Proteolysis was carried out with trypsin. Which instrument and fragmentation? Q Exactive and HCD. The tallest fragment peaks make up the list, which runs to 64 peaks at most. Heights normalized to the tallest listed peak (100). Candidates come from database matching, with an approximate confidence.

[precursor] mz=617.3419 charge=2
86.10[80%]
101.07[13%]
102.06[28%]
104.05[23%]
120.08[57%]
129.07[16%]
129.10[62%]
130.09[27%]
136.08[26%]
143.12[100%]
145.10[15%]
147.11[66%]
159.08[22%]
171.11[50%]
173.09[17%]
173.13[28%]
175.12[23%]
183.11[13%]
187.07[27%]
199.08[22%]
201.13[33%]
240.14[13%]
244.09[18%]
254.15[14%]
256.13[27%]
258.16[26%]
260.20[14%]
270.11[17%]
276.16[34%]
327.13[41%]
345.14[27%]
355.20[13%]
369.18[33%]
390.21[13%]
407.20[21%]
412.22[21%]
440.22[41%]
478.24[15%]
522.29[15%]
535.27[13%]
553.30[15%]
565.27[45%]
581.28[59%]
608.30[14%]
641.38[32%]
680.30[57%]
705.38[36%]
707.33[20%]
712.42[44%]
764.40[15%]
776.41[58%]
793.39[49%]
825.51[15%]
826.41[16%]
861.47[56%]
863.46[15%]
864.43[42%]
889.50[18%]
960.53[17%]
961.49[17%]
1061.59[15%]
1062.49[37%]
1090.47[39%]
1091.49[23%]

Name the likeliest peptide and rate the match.
ATTVTEEILEK
Assignment confidence: 99%

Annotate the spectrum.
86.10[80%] [imm. L/I]
101.07[13%] [unknown]
102.06[28%] [imm. E]
104.05[23%] [unknown]
120.08[57%] [unknown]
129.07[16%] [unknown]
129.10[62%] [y1-H2O]
130.09[27%] [y1-NH3]
136.08[26%] [unknown]
143.12[100%] [unknown]
145.10[15%] [a2]
147.11[66%] [y1]
159.08[22%] [unknown]
171.11[50%] [unknown]
173.09[17%] [b2]
173.13[28%] [unknown]
175.12[23%] [unknown]
183.11[13%] [unknown]
187.07[27%] [unknown]
199.08[22%] [unknown]
201.13[33%] [unknown]
240.14[13%] [unknown]
244.09[18%] [unknown]
254.15[14%] [unknown]
256.13[27%] [b3-H2O]
258.16[26%] [unknown]
260.20[14%] [unknown]
270.11[17%] [unknown]
276.16[34%] [y2]
327.13[41%] [unknown]
345.14[27%] [unknown]
355.20[13%] [b4-H2O]
369.18[33%] [unknown]
390.21[13%] [unknown]
407.20[21%] [unknown]
412.22[21%] [unknown]
440.22[41%] [unknown]
478.24[15%] [unknown]
522.29[15%] [y9-H2O 2+]
535.27[13%] [unknown]
553.30[15%] [unknown]
565.27[45%] [unknown]
581.28[59%] [unknown]
608.30[14%] [unknown]
641.38[32%] [unknown]
680.30[57%] [unknown]
705.38[36%] [unknown]
707.33[20%] [unknown]
712.42[44%] [unknown]
764.40[15%] [unknown]
776.41[58%] [unknown]
793.39[49%] [unknown]
825.51[15%] [unknown]
826.41[16%] [unknown]
861.47[56%] [y7]
863.46[15%] [unknown]
864.43[42%] [unknown]
889.50[18%] [unknown]
960.53[17%] [y8]
961.49[17%] [unknown]
1061.59[15%] [y9]
1062.49[37%] [unknown]
1090.47[39%] [unknown]
1091.49[23%] [unknown]

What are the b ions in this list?
b2.

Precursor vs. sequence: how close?
Calc. m/z 617.3323, error +15.6 ppm.

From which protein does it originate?
Heterogeneous nuclear ribonucleoprotein R (HNRNPR, O43390), residues 349 to 359.